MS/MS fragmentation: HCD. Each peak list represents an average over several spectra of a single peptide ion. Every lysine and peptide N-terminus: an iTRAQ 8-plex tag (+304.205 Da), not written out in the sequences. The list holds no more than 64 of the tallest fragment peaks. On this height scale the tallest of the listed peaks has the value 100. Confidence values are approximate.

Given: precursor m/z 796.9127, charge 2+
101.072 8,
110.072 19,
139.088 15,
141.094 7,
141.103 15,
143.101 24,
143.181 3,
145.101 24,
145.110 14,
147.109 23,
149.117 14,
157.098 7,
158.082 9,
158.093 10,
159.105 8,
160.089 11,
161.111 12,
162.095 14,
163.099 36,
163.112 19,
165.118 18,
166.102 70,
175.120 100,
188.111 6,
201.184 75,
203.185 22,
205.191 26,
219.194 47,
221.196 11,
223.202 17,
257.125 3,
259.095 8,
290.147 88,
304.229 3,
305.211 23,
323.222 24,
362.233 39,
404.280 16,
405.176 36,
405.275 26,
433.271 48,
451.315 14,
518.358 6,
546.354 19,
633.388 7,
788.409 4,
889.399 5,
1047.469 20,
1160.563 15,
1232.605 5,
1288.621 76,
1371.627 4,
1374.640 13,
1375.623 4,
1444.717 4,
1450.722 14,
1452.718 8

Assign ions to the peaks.
mz,ion
101.072,imm Q
158.093,y1-NH3
175.120,y1
290.147,y2
305.211,whole tag
362.233,b1
405.176,y3
405.275,a2
433.271,b2
518.358,a3
546.354,b3
633.388,b4
788.409,prec-NH3++
889.399,y7
1047.469,y9
1160.563,y10

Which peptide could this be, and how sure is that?
1) GAISAQQLDDDR (99%)

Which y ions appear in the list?
y1, y2, y3, y7, y9 and y10.

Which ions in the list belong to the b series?
b1, b2, b3 and b4.

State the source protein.
Uncharacterized protein YhiI (yhiI, P37626), residues 146 to 157.

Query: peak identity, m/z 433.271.
m/z 433.271 is labelled b2, which refers to the first 2 residues (GA), charge 1+.